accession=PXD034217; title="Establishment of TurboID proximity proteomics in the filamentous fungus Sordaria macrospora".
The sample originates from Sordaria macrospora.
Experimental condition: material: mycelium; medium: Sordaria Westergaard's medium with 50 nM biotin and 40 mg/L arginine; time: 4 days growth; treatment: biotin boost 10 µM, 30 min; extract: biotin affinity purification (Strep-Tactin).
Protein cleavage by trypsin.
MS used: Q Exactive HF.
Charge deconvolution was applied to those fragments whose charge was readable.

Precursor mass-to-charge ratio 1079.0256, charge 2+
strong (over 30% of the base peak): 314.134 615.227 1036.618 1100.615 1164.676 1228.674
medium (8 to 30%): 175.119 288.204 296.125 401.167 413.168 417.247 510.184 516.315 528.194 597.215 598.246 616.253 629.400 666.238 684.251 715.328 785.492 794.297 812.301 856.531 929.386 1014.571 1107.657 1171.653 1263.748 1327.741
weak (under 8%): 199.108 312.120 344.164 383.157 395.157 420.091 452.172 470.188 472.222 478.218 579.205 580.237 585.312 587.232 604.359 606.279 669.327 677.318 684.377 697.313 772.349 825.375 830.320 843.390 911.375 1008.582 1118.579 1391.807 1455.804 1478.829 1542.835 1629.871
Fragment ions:
175.12  y1 +R
288.20  y2 +L
417.25  y3 +E
516.32  y4 +V
629.40  y5 +L
785.49  y7 +GV
856.53  y8 +A
1100.62  y10 +PM(ox)
1171.65  y11 +A
1228.67  y12 +G
1327.74  y13 +V
1455.80  y14 +Q
1542.84  y15 +S
1629.87  y16 +S
312.12  b3 +(fo)-ADP
413.17  b4 +T
528.19  b5 +D
615.23  b6 +S
830.32  b8 +SQ
929.39  b9 +V
1036.62  y10-CH4SO
1107.66  y11-CH4SO
1164.68  y12-CH4SO
1263.75  y13-CH4SO
1391.81  y14-CH4SO
1478.83  y15-CH4SO
395.16  b4-H2O
510.18  b5-H2O
597.22  b6-H2O
684.25  b7-H2O
812.30  b8-H2O
911.38  b9-H2O
587.23  a6
199.11  internal PT
296.13  internal DPT-H2O
314.13  internal DPT
401.17  internal PTDS
472.22  internal PM(ox)AGV
585.31  internal PM(ox)AGVL
Candidate: (fo)-ADPTDSSQVGAPM(ox)AGVLVELR
Estimated probability: 0.85
Runners-up: none
Mods: formylation on the N-terminus and oxidation on M13
Chemical formula: C90H149N25O34S
Share of listed intensity explained: 83%
Cleavages seen: 16 of 20
Taxon: Sordaria macrospora
Measured neutral mass: 2156.037 Da